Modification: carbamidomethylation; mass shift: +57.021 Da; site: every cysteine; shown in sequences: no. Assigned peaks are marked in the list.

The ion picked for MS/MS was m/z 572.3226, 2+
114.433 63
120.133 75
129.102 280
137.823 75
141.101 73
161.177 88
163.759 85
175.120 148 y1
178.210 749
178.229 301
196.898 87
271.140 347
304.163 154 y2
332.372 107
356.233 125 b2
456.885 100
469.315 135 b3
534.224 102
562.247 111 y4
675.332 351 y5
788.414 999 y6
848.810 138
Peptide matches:
- LK(gg)LLEEER, almost certain
Chemical formula: C49H86N14O17; Calculated mass: 1142.6295 Da; Matched intensity: 43%; Backbone bonds with an ion: 5 of 7; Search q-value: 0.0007; Protein's organism: Homo sapiens; Measured neutral mass: 1142.631 Da; Residues the ladder does not order: L1-K2

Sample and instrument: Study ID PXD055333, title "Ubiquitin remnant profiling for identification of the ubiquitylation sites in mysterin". The sample analysed here came from Homo sapiens. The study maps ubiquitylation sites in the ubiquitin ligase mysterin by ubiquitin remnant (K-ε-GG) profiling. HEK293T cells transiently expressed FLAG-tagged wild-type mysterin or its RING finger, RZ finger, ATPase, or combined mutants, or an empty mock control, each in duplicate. Conditions of this sample: strain: HEK293T; material: cells; genotype: mysterin RING finger and RZ finger mutant (H4014N/H4509A) overexpression; extract: K-ε-GG ubiquitin remnant peptide enrichment. The digest was prepared with trypsin. MS2 spectra: HCD, acquired on Orbitrap Fusion Lumos.